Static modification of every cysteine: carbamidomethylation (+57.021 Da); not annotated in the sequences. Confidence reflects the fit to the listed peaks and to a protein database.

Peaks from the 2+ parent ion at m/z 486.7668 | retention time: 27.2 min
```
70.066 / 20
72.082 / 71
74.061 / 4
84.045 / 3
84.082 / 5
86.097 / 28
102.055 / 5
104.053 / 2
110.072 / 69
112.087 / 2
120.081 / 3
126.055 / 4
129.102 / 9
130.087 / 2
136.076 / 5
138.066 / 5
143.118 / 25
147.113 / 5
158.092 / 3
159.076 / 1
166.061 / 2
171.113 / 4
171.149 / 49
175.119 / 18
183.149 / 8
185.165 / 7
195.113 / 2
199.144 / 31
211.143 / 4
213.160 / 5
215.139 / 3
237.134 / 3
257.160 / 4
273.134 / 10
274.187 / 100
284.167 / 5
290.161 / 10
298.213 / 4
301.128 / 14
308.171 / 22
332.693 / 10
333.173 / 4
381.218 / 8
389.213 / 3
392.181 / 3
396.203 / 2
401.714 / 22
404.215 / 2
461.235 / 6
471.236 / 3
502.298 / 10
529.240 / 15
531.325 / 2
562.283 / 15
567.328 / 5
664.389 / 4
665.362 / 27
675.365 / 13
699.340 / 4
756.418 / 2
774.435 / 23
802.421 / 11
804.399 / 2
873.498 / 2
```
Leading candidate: AVHYLDVR (99%)
Modifications: none; Formula: C44H69N13O12; Theoretical neutral mass: 971.5189 Da; Error: +0.2 ppm; Bond coverage: 6 of 7; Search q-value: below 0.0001; Precursor neutral mass: 971.519 Da; Order not fixed by the main ion series: A1-V2
Fragment matches:
```
70.066 / 20 (unassigned)
72.082 / 71 (immonium V)
74.061 / 4 (unassigned)
84.045 / 3 (unassigned)
84.082 / 5 (unassigned)
86.097 / 28 (immonium L/I)
102.055 / 5 (unassigned)
104.053 / 2 (unassigned)
110.072 / 69 (immonium H)
112.087 / 2 (immonium R-NH3)
120.081 / 3 (unassigned)
126.055 / 4 (unassigned)
129.102 / 9 (unassigned)
130.087 / 2 (unassigned)
136.076 / 5 (immonium Y)
138.066 / 5 (unassigned)
143.118 / 25 (a2)
147.113 / 5 (unassigned)
158.092 / 3 (y1-NH3)
159.076 / 1 (unassigned)
166.061 / 2 (unassigned)
171.113 / 4 (b2)
171.149 / 49 (unassigned)
175.119 / 18 (y1)
183.149 / 8 (unassigned)
185.165 / 7 (unassigned)
195.113 / 2 (unassigned)
199.144 / 31 (unassigned)
211.143 / 4 (unassigned)
213.160 / 5 (unassigned)
215.139 / 3 (unassigned)
237.134 / 3 (int VH)
257.160 / 4 (y2-NH3)
273.134 / 10 (int HY-CO)
274.187 / 100 (y2)
284.167 / 5 (unassigned)
290.161 / 10 (b3-H2O)
298.213 / 4 (unassigned)
301.128 / 14 (int HY)
308.171 / 22 (b3)
332.693 / 10 (unassigned)
333.173 / 4 (unassigned)
381.218 / 8 (unassigned)
389.213 / 3 (y3)
392.181 / 3 (int YLD)
396.203 / 2 (unassigned)
401.714 / 22 (y6++)
404.215 / 2 (unassigned)
461.235 / 6 (unassigned)
471.236 / 3 (b4)
502.298 / 10 (y4)
529.240 / 15 (int HYLD)
531.325 / 2 (unassigned)
562.283 / 15 (unassigned)
567.328 / 5 (unassigned)
664.389 / 4 (unassigned)
665.362 / 27 (y5)
675.365 / 13 (unassigned)
699.340 / 4 (b6)
756.418 / 2 (unassigned)
774.435 / 23 (unassigned)
802.421 / 11 (y6)
804.399 / 2 (unassigned)
873.498 / 2 (unassigned)
```
Probably mixed in: VVVLTGAGEK, 2+, precursor 486.79. Ions: y1 at 147.11 | b2 at 199.14 | b3 at 298.21 | y4 at 404.22 | y5 at 461.24 | y6 at 562.28 | y7 at 675.37 | y8 at 774.44

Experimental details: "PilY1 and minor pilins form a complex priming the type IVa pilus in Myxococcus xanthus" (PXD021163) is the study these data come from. The sample analysed here came from Myxococcus xanthus DK 1622. Experimental condition: strain: DK1622 derivative. The protease used was trypsin. Instrument for these spectra: Q Exactive.